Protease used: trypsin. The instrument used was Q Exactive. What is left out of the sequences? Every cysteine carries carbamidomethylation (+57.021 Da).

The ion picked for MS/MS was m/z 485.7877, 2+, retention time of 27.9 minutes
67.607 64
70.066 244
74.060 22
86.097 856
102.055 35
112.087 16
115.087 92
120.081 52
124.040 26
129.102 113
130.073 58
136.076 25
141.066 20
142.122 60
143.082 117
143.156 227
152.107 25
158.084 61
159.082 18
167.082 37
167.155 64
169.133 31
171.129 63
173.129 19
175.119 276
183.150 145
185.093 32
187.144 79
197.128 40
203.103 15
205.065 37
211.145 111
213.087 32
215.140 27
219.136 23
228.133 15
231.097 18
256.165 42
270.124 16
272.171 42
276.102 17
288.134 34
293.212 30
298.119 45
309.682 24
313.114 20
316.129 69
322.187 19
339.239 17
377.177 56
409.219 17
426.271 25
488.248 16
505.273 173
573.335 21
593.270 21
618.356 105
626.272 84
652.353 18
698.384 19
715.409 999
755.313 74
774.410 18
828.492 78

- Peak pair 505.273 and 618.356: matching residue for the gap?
  Observed 113.083, residue mass 113.084, matched to leucine or isoleucine (L/I).

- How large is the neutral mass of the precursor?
  The m/z less the proton mass (1.00728), all multiplied by 2, is 969.561 Da.

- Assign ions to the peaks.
  y6 (715.409), immonium L/I (86.097), y1 (175.119), immonium P (70.066), y4 (505.273), internal LP-CO (183.150), b2 (143.082), internal LP (211.145), y5 (618.356), a2 (115.087), y7 (828.492), y3 (377.177), b3 (256.165), internal PLKS (426.271), y5++ (309.682), y6-NH3 (698.384), internal PLK (339.239), immonium R-NH3 (112.087), y4-NH3 (488.248)

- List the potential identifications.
  #1 AALPLKSDR | 0.99